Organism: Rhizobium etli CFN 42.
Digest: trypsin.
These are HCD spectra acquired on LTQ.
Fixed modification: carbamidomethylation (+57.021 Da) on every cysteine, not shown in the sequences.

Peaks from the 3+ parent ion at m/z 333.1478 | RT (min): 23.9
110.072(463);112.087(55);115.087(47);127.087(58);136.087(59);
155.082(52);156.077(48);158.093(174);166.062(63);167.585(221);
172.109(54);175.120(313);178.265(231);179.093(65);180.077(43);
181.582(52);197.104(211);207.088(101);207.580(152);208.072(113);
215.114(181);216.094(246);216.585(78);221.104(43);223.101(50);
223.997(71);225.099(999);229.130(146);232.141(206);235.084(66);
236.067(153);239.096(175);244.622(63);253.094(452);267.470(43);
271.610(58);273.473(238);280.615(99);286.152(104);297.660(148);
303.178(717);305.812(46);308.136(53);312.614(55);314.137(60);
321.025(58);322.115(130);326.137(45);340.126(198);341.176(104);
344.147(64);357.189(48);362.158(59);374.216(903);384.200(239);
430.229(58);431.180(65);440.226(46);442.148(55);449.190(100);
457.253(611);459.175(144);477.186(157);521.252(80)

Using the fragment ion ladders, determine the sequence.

The precursor appears at m/z 333.1478 with charge 3+; its neutral mass is 996.422 Da.

y series from the C-terminal end, starting value H2O + H+ (19.018):
y1 175.120: +156.102 = R
y2 232.141: +57.021 = G
y3 303.178: +71.037 = A
y4 374.216: +71.038 = A
y5 521.252: +147.036 = M(+15.99)
Last y -> MH+ (whole peptide): 476.18 = an open gap

Beginning at a proton (1.007), read the b ions from the N-terminus:
b2 253.094: +252.087 = possibly D + H
b3 340.126: +87.032 = S
b4 477.186: +137.060 = H

Together the steps give [252.087 Da]SHM(ox)AAGR, with each open stretch written as its mass.

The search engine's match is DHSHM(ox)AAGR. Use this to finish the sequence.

The gap of 252.087 is DH, calculated 252.086.
Calculated mass 996.420 Da; observed 996.422 Da.

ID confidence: very strong
Interpreted peaks: 110.072 -> Imm-H; 112.087 -> Imm-R-17; 158.093 -> y1-17; 175.120 -> y1; 215.114 -> y2-17; 225.099 -> a2; 232.141 -> y2; 235.084 -> b2-18; 239.096 -> b4(2+); 253.094 -> b2; 286.152 -> y3-17; 303.178 -> y3; 312.614 -> b5(2+); 322.115 -> b3-18; 340.126 -> b3; 344.147 -> int. HSH-18; 357.189 -> y4-17; 362.158 -> int. HSH; 374.216 -> y4; 449.190 -> a4; 457.253 -> y5-64; 459.175 -> b4-18; 477.186 -> b4; 521.252 -> y5